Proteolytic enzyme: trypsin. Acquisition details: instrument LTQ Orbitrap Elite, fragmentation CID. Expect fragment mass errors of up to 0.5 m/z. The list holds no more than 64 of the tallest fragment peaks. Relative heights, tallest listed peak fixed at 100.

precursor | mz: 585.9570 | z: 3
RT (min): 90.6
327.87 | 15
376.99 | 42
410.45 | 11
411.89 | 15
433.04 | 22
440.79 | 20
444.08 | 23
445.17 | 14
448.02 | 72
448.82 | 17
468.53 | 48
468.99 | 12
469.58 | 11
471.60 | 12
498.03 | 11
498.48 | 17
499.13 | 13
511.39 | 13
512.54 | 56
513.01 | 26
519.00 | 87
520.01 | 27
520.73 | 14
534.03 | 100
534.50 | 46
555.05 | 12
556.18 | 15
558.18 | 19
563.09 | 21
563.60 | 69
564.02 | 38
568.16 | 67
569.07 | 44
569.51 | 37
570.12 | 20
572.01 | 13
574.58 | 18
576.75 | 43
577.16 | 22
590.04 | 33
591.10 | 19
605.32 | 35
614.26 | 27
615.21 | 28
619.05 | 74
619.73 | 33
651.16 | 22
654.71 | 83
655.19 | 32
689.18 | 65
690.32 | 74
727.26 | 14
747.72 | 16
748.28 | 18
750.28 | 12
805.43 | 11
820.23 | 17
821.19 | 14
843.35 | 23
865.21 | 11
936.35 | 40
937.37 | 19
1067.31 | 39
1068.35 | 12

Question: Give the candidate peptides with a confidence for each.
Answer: THALDLVDAMVAAADDK
Confidence: confident

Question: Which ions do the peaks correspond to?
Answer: 534.03 b10^2+; 519.00 y5; 654.71 b13^2+; 619.05 b12^2+; 690.32 b14^2+; 448.02 y4; 689.18 y7; 468.53 b9^2+; 376.99 y3; 936.35 b9; 1067.31 b10; 590.04 y6; 520.01 y5 13C; 651.16 b6; 433.04 b8^2+; 937.37 b9 13C; 574.58 b11-H2O^2+; 820.23 y8; 747.72 b15^2+; 750.28 b7; 1068.35 b10 13C; 865.21 b8; 805.43 b16^2+; 410.45 y8^2+

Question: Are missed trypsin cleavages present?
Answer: Missed sites: 0.

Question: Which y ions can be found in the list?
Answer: y3, y4, y5, y6, y7 and y8.

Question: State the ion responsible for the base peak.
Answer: m/z 534.03 is due to b10^2+, that is, the first 10 residues (THALDLVDAM), charge 2+.